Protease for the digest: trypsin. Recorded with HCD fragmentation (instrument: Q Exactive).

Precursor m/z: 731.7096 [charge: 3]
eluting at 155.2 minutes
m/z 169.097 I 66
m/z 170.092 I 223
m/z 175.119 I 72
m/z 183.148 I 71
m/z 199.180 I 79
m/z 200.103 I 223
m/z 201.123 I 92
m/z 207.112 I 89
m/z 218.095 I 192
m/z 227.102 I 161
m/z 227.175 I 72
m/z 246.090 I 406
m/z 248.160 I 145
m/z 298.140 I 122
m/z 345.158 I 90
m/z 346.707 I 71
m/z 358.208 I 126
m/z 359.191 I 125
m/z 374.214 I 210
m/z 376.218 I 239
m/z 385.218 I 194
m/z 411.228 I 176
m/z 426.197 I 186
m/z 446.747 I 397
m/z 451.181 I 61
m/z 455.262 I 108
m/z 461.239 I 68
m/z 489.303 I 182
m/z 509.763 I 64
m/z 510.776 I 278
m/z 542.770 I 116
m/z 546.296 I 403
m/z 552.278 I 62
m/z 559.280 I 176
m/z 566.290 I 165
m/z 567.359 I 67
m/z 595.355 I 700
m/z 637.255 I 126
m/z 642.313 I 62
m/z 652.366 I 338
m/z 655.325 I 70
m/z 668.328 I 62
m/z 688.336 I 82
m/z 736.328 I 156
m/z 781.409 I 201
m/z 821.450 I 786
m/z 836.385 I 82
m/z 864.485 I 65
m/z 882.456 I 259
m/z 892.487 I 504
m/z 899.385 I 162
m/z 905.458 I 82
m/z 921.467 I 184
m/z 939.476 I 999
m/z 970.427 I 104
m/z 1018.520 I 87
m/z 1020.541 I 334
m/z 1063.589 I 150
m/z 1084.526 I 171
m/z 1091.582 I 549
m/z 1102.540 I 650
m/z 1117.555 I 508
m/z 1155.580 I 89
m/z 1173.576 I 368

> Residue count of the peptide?
The peptide is 19 residues long.

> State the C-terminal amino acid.
K = lysine.

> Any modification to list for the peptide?
No, nothing to report.

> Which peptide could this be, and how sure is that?
  DLRPLPEAQAYGTEYIQTK [confident]

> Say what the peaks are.
y8	939.476
b7	821.450
b5	595.355
y9	1102.540
b10	1091.582
b8	892.487
b10^2	546.296
b8^2	446.747
y10	1173.576
y5	652.366
b9	1020.541
b9^2	510.776
y7	882.456
y3	376.218
int AQ	200.103
y6	781.409
b3	385.218
int PEAQ	426.197
y8-H2O	921.467
y4	489.303
b7^2	411.228
y9-H2O	1084.526
int PE	227.102
a10	1063.589
y2	248.160
y3-H2O	358.208
y3-NH3	359.191
int PEA	298.140
y9-H2O^2	542.770
a2	201.123
b6^2	346.707
y8-H2O^2	461.239
a5	567.359
y11-H2O^2	642.313
int YGTE	451.181

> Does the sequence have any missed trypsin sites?
No.